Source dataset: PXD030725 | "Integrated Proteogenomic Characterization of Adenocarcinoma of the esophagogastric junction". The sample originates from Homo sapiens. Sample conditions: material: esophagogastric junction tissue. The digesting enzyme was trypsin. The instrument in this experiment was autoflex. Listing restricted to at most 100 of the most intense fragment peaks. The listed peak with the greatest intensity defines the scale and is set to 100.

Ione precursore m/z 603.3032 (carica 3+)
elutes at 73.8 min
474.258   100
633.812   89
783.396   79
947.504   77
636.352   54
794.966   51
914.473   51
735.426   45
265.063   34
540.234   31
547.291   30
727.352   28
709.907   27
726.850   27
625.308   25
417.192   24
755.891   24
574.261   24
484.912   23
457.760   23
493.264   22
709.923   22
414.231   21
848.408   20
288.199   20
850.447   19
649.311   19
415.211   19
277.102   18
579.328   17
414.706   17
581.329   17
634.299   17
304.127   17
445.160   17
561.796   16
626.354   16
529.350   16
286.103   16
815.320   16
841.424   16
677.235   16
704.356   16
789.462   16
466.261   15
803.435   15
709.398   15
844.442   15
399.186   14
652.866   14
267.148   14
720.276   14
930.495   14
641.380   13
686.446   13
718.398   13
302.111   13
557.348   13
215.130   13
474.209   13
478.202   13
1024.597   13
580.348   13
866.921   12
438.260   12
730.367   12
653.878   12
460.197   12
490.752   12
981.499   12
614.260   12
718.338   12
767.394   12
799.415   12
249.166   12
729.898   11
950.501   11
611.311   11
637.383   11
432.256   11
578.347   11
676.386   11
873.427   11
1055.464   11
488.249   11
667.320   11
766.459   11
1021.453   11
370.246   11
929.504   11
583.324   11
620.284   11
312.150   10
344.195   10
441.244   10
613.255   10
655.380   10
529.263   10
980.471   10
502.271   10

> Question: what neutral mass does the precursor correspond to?
That works out to 1806.888 Da: (m/z − 1.00728) × 3.

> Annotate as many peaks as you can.
y9++ (474.258), y5+ (579.328), y12-NH3++ (625.308), y12++ (633.812), y6+ (636.352), y13-NH3++ (718.338), y7-NH3+ (718.398), y13++ (726.850), y13++ 13C (727.352), y7+ (735.426), y14++ (783.396), y8+ (850.447), y9-H2O+ (929.504), y9+ (947.504), b9-H2O+ (1055.464)

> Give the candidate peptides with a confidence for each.
LEIWDGFPDVGPHIGR (prob. 0.99)